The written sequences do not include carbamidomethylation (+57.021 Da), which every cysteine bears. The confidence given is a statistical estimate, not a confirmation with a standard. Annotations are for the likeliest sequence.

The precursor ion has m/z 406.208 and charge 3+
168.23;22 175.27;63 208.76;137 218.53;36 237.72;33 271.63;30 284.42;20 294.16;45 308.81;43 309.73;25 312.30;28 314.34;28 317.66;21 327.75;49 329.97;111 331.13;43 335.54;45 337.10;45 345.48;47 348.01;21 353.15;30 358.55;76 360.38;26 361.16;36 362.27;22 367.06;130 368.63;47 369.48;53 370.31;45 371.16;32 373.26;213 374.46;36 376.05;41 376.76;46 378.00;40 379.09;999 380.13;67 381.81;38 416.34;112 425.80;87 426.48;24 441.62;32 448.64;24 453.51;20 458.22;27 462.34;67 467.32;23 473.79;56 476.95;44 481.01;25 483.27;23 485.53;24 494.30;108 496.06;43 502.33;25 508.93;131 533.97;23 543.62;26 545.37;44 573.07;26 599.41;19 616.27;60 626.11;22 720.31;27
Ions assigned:
m/z 208.76: y3 2+
m/z 329.97: y8 3+
m/z 367.06: b3
m/z 373.26: y6-H2O 2+
m/z 416.34: y3
m/z 425.80: y7 2+
m/z 494.30: y8 2+
m/z 616.27: y5
Putative IDs:
1. QTHSM(ox)AELKR (high)
Modified residues: oxidation on M5 | Explained intensity: 24% | Bond coverage: 4 of 9 | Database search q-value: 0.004 | Protein: Serine/threonine-protein kinase HRK1 (HRK1, Q08732) | Observed mass: 1215.602 Da

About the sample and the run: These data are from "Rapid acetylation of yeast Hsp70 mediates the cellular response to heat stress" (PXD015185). The sample originates from Saccharomyces cerevisiae. Proteins were subjected to digestion with trypsin. Fragment masses are of low resolution, good to about 0.5 m/z.